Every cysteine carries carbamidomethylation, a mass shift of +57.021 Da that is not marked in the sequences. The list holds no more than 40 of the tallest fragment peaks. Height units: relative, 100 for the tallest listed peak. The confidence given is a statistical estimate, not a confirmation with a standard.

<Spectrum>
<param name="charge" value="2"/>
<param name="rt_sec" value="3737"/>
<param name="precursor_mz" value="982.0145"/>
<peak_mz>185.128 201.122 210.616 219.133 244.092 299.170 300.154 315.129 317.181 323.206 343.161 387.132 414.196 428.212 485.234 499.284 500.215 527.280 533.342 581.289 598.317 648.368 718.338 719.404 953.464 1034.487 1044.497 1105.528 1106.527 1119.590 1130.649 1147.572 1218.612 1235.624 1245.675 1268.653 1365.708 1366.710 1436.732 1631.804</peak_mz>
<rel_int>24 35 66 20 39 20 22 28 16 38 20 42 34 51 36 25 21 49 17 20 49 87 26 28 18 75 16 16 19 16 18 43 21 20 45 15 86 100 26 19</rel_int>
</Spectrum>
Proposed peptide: LADQVAPPKPIDPCEISL, very strong
Formula: C87H143N21O28S
Precursor error: +0.6 ppm
Share of listed intensity explained: 69%
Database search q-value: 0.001
Neutral mass: 1962.014 Da
Stretches of unproven order: L1-A2, P8-I11, P13-E15, S17-L18
Interpreted peaks: 185.128 b2, 201.122 y2-H2O, 219.133 y2, 299.170 int QVA, 300.154 b3, 315.129 int ADQ, 323.206 int PPK, 343.161 int DQV, 387.132 int PCE, 414.196 int ADQV, 428.212 b4, 499.284 a5, 500.215 int PCEI, 527.280 b5, 533.342 int PPKPI, 581.289 b6-NH3, 598.317 b6, 648.368 int PPKPID, 718.338 y6, 1130.649 b11, 1245.675 b12, 1268.653 y11, 1365.708 y12, 1366.710 y12 M+1, 1436.732 y13, 1631.804 b15

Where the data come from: Sample organism: Actinia fragacea. The sample: extract: SDT buffer protein extract, trypsin digest. Cleavage enzyme: trypsin. Precursors were fragmented using HCD; instrument: Q Exactive HF.